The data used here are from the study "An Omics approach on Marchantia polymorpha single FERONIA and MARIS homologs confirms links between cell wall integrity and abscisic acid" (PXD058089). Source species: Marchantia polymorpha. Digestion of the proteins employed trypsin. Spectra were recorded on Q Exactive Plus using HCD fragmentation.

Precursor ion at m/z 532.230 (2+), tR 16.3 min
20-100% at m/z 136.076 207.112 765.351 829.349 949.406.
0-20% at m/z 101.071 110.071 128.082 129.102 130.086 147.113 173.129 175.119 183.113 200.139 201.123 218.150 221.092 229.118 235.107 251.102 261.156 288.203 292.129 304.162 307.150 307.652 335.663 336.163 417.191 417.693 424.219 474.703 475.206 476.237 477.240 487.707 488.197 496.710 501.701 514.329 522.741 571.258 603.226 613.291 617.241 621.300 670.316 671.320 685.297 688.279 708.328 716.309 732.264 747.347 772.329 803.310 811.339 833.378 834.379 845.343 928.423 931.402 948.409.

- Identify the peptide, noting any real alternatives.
  AYGSNM[Oxidation]GGYK
Match confidence: 0.99
Could also be: none

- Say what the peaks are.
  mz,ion
129.102,y1-H2O+
130.086,y1-NH3+
136.076,immonium Y
147.113,y1+
207.112,a2+
221.092,internal YG
235.107,b2+
292.129,b3+
424.219,y4+
487.707,y9-H2O++
488.197,y9-NH3++
496.710,y9++
571.258,y5+
621.300,y6-CH4SO+
685.297,y6+
708.328,y7-CH4SO+
765.351,y8-CH4SO+
772.329,y7+
811.339,y8-H2O+
829.349,y8+
Probable second peptide in the scan: IDYGHEEAK (2+, m/z 531.25): y2+ 218.150, b2+ 229.118, y4+ 476.237, y5+ 613.291, y6+ 670.316, y7+ 833.378, y8+ 948.409